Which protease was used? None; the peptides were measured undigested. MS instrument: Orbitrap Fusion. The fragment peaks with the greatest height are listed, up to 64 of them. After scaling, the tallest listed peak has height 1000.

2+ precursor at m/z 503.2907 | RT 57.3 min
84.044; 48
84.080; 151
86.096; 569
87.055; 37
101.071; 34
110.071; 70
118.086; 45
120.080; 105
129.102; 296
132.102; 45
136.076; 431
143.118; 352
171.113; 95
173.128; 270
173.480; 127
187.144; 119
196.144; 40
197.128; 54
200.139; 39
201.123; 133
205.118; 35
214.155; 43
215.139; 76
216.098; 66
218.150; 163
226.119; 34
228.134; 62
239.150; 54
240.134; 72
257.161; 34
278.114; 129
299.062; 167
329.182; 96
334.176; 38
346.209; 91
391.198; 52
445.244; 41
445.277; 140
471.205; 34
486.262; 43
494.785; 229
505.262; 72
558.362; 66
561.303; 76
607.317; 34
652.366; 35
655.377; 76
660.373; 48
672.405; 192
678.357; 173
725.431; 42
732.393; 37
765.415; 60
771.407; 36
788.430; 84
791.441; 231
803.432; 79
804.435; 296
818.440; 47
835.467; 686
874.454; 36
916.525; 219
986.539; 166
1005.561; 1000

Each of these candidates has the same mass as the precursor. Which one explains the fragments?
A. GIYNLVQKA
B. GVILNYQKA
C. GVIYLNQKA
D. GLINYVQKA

The answer is A. Matching b and y ions: 12 for A, 5 for B, 5 for C and 9 for D.

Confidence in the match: 99%
Ion assignments:
y2: 218.150
y3: 346.209
y4: 445.277
y5: 558.362
y6: 672.405
y7: 835.467
b2: 171.113
b3: 334.176
b5: 561.303
b6: 660.373
b7: 788.430
b8: 916.525
y2-H2O: 200.139
y2-NH3: 201.123
y3-NH3: 329.182
y6-NH3: 655.377
y7-NH3: 818.440
b7-NH3: 771.407
a2: 143.118
internal NL: 228.134
internal QK: 257.161
internal YN: 278.114
internal IYN: 391.198
immonium Q-NH3: 84.044
immonium K-NH3: 84.080
immonium L/I: 86.096
immonium N: 87.055
immonium Q: 101.071
immonium Y: 136.076